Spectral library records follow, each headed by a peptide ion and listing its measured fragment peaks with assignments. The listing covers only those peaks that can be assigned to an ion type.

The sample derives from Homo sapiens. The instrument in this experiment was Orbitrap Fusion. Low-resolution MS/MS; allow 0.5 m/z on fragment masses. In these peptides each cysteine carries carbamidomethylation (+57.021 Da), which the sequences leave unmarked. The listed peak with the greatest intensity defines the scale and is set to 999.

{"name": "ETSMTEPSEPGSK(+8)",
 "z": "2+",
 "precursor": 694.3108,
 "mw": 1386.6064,
 "mass": [137.07, 155.05, 203.07, 213.07, 231.00, 282.05, 300.10, 355.12, 396.21, 397.16, 709.31, 710.35, 820.33, 838.35, 863.44, 939.45, 940.42, 1139.41, 1157.44],
 "abundance": [325, 171, 162, 167, 135, 131, 242, 147, 999, 141, 994, 246, 134, 171, 468, 322, 158, 161, 124],
 "assignment": ["y1-18", "y1", "a2", "b2-18", "b2", "y3-17", "b3-18", "y7^2", "y4", "y4 iso1", "y7", "y7 iso1", "y8-18", "y8", "b8", "y9", "y9 iso1", "y11-18", "y11"]}
Assignment confidence: confident

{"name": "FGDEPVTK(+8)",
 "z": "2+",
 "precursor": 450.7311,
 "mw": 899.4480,
 "mass": [137.13, 155.10, 177.10, 205.14, 238.16, 239.14, 256.16, 377.18, 563.34, 581.31, 696.33, 753.38, 754.35],
 "abundance": [374, 230, 332, 262, 149, 261, 726, 356, 271, 314, 324, 999, 372],
 "assignment": ["y1-18", "y1", "a2", "b2", "y2-18", "y2-17", "y2", "y7^2", "y5-18", "y5", "y6", "y7", "y7 iso1"]}
Assignment confidence: confident

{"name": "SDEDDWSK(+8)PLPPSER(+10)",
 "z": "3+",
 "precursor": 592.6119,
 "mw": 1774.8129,
 "mass": [159.07, 175.10, 185.15, 203.11, 224.14, 298.17, 498.26, 595.33, 596.35, 805.47, 806.47, 971.43, 972.51],
 "abundance": [309, 433, 594, 341, 213, 407, 585, 879, 218, 999, 500, 735, 210],
 "assignment": ["imm W", "a2", "y1", "b2", "b4^2", "y5^2", "y4", "y5", "y5 iso1", "y7", "y7 iso1", "b8", "b8 iso1"]}
Assignment confidence: confident

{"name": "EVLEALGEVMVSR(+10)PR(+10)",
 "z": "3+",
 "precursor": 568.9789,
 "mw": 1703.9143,
 "mass": [185.17, 201.14, 211.13, 229.12, 282.21, 314.20, 324.21, 432.87, 497.40, 525.90, 535.32, 582.48, 616.43, 617.94, 634.40, 673.55, 682.55, 739.06, 747.39, 765.43, 864.43, 1050.50],
 "abundance": [220, 702, 79, 192, 147, 164, 106, 239, 80, 671, 62, 506, 104, 999, 85, 198, 724, 717, 163, 125, 75, 132],
 "assignment": ["y1", "a2", "b2-18", "b2", "y2", "a3", "b3-18", "y7^2", "y8^2", "y9^2", "y4", "y10^2", "y5-18", "y11^2", "y5", "y12-18^2", "y12^2", "y13^2", "y6-18", "y6", "y7", "y9"]}
Assignment confidence: confident